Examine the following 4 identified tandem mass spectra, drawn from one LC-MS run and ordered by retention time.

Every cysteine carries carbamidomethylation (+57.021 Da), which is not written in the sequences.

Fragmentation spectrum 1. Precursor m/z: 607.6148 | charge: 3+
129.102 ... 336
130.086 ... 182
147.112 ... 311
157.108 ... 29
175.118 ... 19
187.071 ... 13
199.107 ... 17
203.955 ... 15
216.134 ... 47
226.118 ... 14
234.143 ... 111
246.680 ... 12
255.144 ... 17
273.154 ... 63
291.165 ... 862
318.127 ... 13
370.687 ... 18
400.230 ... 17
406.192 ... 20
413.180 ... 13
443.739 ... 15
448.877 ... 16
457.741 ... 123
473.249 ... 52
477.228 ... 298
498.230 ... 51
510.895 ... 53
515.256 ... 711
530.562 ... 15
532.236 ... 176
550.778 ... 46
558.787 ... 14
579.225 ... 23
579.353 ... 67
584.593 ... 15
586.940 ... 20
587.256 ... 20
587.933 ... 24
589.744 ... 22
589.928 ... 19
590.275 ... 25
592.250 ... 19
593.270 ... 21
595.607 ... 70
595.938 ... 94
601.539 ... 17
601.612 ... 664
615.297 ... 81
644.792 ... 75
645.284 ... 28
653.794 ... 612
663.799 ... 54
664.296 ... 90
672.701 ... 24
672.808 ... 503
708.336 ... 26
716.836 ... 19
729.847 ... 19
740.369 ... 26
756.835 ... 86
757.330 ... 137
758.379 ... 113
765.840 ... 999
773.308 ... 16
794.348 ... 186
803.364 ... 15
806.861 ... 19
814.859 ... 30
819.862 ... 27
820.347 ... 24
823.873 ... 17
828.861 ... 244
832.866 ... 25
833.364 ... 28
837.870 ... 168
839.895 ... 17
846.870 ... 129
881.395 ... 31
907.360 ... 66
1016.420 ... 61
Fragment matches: 147.112 is y1, 234.143 is y2, 291.165 is y3, 406.192 is y4, 477.228 is y5, 592.250 is y6, 907.360 is y9, 532.236 is y10++, 589.744 is y11++, 653.794 is y12++, 832.866 is y16++, 400.230 is b4, 515.256 is b5, 758.379 is b7, 457.741 is b8++, 550.778 is b10++, 615.297 is b11++, 672.808 is b12++, 708.336 is b13++, 765.840 is b14++, 794.348 is b15++, 837.870 is b16++, 129.102 is y1-H2O, 130.086 is y1-NH3, 216.134 is y2-H2O, 273.154 is y3-H2O, 644.792 is y12-H2O++, 645.284 is y12-NH3++, 823.873 is y16-H2O++, 498.230 is b5-NH3, 740.369 is b7-H2O, 370.687 is b7-H2O++, 663.799 is b12-H2O++, 664.296 is b12-NH3++, 756.835 is b14-H2O++, 757.330 is b14-NH3++, 828.861 is b16-H2O++, 601.612 is p-H2O+++, 187.071 is internal AD, 833.364 is y16++ isotope
Sequence: RTAADKDRGEEDADGSK (prob. 0.99)
Molecular formula: C70H117N25O32
Calculated mass: 1819.8296 Da
Precursor mass error: -3.9 ppm

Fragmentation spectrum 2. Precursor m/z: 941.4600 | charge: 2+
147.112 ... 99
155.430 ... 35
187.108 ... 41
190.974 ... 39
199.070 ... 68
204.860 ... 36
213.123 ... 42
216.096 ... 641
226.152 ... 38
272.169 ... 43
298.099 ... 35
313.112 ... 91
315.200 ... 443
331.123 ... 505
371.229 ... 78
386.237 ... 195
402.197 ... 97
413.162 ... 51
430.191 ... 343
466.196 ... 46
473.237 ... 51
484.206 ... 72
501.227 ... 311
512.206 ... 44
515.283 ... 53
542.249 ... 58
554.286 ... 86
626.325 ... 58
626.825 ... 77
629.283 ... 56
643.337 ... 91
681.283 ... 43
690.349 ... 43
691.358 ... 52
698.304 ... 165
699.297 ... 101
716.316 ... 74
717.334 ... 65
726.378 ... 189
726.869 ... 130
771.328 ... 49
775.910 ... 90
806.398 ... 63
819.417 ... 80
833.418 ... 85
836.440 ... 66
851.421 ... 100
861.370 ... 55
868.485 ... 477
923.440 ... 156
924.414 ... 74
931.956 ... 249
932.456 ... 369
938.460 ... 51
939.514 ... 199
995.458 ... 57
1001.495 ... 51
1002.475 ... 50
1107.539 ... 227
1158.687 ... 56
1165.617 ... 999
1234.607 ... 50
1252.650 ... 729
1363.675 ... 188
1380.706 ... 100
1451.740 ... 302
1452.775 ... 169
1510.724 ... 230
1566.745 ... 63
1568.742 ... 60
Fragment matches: 147.112 is y1, 315.200 is y3, 386.237 is y4, 515.283 is y5, 643.337 is y6, 868.485 is y8, 939.514 is y9, 1165.617 is y11, 1252.650 is y12, 626.825 is y12++, 1380.706 is y13, 1451.740 is y14, 726.378 is y14++, 775.910 is y15++, 833.418 is y16++, 216.096 is b2, 331.123 is b3, 430.191 is b4, 501.227 is b5, 629.283 is b6, 716.316 is b7, 1566.745 is b15, 1363.675 is y13-NH3, 199.070 is b2-NH3, 313.112 is b3-H2O, 413.162 is b4-NH3, 484.206 is b5-NH3, 698.304 is b7-H2O, 699.297 is b7-NH3, 402.197 is a4, 931.956 is p-H2O++, 932.456 is p-NH3++, 226.152 is internal PK
Sequence: NTDVAQSPEAPKQEAPAK via the M+1 peak (prob. 0.90)
Molecular formula: C79H129N23O30
Calculated mass: 1879.9276 Da

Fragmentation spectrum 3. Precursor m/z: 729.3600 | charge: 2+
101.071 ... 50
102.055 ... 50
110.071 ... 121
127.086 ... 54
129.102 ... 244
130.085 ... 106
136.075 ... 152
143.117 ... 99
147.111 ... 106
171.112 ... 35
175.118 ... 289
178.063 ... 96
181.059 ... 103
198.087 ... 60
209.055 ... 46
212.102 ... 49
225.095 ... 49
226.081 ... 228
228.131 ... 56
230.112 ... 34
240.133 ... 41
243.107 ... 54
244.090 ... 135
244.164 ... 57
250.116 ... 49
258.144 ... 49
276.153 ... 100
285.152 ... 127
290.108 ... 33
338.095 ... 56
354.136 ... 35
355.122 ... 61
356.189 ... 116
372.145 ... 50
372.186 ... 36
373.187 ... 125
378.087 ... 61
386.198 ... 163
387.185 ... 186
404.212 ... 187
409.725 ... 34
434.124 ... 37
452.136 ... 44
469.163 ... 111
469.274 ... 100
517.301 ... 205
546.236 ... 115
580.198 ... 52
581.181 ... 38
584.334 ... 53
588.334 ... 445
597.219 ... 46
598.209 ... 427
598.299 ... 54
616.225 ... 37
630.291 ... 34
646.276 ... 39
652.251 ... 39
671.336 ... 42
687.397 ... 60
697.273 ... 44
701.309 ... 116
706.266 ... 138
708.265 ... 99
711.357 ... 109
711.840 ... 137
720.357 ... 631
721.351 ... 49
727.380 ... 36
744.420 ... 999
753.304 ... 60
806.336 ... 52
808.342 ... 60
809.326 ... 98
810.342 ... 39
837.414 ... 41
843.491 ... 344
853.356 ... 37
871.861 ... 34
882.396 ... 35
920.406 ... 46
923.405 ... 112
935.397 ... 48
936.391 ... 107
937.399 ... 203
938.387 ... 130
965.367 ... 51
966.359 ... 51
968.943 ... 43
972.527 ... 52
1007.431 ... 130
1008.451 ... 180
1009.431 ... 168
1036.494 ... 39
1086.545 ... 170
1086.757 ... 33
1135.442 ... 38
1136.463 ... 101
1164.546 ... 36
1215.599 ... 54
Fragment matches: 147.111 is y1, 276.153 is y2, 404.212 is y3, 517.301 is y4, 588.334 is y5, 687.397 is y6, 744.420 is y7, 843.491 is y8, 972.527 is y9, 1215.599 is y11, 243.107 is b2, 372.145 is b3, 129.102 is y1-H2O, 130.085 is y1-NH3, 258.144 is y2-H2O, 386.198 is y3-H2O, 387.185 is y3-NH3, 225.095 is b2-H2O, 226.081 is b2-NH3, 354.136 is b3-H2O, 355.122 is b3-NH3, 469.163 is b4-NH3, 597.219 is b5-H2O, 598.209 is b5-NH3, 697.273 is b6-NH3, 753.304 is b7-H2O, 853.356 is b8-NH3, 923.405 is b9-H2O, 1036.494 is b10-H2O, 1164.546 is b11-H2O, 101.071 is a1, 720.357 is p-H2O++, 143.117 is internal VA-CO, 171.112 is internal VA, 228.131 is internal GVA, 244.090 is internal NE, 102.055 is Imm-E
Sequence: QNENEVGVAIQEK (prob. 0.99)
Molecular formula: C60H100N18O24
Calculated mass: 1456.7158 Da
Precursor mass error: -7.1 ppm

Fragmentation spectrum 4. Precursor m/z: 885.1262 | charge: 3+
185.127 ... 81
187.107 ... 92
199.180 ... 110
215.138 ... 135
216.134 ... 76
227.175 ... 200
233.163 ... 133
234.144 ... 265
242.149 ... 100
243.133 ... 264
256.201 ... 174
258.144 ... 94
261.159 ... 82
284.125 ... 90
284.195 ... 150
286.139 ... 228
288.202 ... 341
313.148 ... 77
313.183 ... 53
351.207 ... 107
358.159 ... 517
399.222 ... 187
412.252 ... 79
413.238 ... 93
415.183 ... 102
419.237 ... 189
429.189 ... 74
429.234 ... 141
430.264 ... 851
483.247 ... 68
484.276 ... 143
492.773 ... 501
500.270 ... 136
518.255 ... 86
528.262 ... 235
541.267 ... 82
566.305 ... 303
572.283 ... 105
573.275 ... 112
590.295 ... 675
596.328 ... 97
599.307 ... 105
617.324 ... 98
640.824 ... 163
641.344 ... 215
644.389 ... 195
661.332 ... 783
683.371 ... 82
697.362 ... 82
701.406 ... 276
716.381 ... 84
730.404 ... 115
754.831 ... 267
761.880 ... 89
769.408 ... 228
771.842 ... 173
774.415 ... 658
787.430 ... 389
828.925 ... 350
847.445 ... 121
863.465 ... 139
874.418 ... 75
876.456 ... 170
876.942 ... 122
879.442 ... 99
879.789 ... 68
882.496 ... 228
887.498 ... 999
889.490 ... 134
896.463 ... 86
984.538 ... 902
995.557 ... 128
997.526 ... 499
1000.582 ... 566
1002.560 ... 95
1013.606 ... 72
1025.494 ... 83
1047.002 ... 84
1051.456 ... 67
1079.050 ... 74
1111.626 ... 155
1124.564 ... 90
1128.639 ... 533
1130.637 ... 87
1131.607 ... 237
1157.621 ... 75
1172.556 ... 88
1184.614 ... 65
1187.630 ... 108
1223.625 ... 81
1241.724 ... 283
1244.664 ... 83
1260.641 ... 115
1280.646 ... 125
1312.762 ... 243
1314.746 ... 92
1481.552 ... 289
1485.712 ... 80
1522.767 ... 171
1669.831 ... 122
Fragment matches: 419.237 is y3, 644.389 is y5, 701.406 is y6, 351.207 is y6++, 984.538 is y8, 492.773 is y8++, 1131.607 is y9, 566.305 is y9++, 1260.641 is y10, 828.925 is y14++, 1184.614 is y20++, 286.139 is b3, 399.222 is b4, 882.496 is b8, 997.526 is b9, 1223.625 is b11, 1280.646 is b12, 640.824 is b12++, 697.362 is b13++, 1522.767 is b14, 761.880 is b14++, 1669.831 is b15, 258.144 is a3, 879.442 is p-NH3+++, 284.125 is internal PEG, 284.195 is internal GLL
Sequence: N(+0.98)GLLVIRDDPEGLEFPWGPKPFR (prob. 0.99)
Molecular formula: C124H185N31O34
Calculated mass: 2652.3700 Da
Precursor mass error: -5.0 ppm

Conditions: The specimen is from Homo sapiens. The sample: material: glioblastoma cell line cells. Fragmentation | HCD.